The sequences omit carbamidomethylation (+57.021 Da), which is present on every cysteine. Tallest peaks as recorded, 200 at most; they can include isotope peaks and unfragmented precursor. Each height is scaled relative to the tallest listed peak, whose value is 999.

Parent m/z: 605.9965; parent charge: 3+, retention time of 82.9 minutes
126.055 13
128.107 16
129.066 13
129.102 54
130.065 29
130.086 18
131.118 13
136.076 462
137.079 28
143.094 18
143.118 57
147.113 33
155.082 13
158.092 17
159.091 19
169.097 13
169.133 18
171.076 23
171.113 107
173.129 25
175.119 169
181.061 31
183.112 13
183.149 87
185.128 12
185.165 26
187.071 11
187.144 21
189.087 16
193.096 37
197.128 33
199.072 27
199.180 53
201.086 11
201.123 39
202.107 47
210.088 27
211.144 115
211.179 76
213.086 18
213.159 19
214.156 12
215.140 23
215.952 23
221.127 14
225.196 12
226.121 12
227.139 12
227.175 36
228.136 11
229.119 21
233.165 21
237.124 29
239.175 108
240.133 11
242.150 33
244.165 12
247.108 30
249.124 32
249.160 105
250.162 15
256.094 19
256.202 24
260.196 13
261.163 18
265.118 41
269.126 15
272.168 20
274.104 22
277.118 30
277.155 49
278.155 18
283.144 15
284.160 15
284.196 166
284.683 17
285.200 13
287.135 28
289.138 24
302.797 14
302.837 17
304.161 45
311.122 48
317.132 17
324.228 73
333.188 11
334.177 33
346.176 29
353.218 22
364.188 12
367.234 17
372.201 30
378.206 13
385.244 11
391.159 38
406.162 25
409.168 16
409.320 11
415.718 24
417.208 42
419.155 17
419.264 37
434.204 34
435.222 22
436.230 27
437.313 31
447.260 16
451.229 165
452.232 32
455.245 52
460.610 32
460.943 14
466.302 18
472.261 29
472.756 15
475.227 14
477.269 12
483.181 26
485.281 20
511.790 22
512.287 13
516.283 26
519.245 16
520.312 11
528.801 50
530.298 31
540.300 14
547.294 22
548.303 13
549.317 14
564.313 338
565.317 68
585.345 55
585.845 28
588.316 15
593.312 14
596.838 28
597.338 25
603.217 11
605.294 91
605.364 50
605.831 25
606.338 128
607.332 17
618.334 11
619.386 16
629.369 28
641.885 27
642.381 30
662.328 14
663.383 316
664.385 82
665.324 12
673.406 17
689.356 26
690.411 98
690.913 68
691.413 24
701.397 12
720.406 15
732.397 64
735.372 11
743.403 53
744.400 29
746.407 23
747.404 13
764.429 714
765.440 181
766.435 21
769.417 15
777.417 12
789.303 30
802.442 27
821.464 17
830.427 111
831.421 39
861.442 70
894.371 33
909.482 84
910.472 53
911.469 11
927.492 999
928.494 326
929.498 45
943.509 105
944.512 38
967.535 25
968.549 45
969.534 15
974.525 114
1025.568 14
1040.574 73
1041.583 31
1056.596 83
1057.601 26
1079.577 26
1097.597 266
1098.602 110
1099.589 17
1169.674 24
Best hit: ESGYPLIILSHGLGGFR (prob. 0.99)
Modifications: none
Calculated mass: 1814.9679 Da
Precursor mass error: -0.1 ppm
Matched intensity: 17%
Bond coverage: 11 of 16
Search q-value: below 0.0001
Protein: Platelet-activating factor acetylhydrolase 2, cytoplasmic (Pafah2, Q8VDG7)
Organism: Mus musculus
Neutral mass: 1814.968 Da
Order taken from the database: E1-G3, H11-G12, G14-F16
Ions assigned: immonium Y at 136.076, immonium Y M+1 at 137.079, y1-17 at 158.092, y1 at 175.119, a2 at 189.087, b2-18 at 199.072, b3-18 at 256.094, b3 at 274.104, y7^2 at 372.201, y8^2 at 415.718, b4-18 at 419.155, y4 at 436.230, y9^2 at 472.261, y10^2 at 528.801, y5 at 549.317, y11^2 at 585.345, y11^2 M+1 at 585.845, y12^2 at 641.885, y12^2 M+1 at 642.381, y13^2 at 690.411, y13^2 M+1 at 690.913, y13^2 M+2 at 691.413, y8 at 830.427, y9 at 943.509, y9 M+1 at 944.512, b9-18 at 968.549, y10 at 1056.596, y10 M+1 at 1057.601, y11 at 1169.674
Probably mixed in: LGIYTVLFER, 2+, precursor 605.85. Ions: b2 at 171.113, b3 at 284.196, y2 at 304.161, b4 at 447.260, y3 at 451.229, y4 at 564.313, y5 at 663.383, y6 at 764.429, y7 at 927.492, y8 at 1040.574, y9 at 1097.597

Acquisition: Sampled organism(s): Mus musculus. Experimental condition: strain: C57BL/6; material: jejunum enterocytes. Protease: trypsin. Tandem mass spectra were obtained by HCD.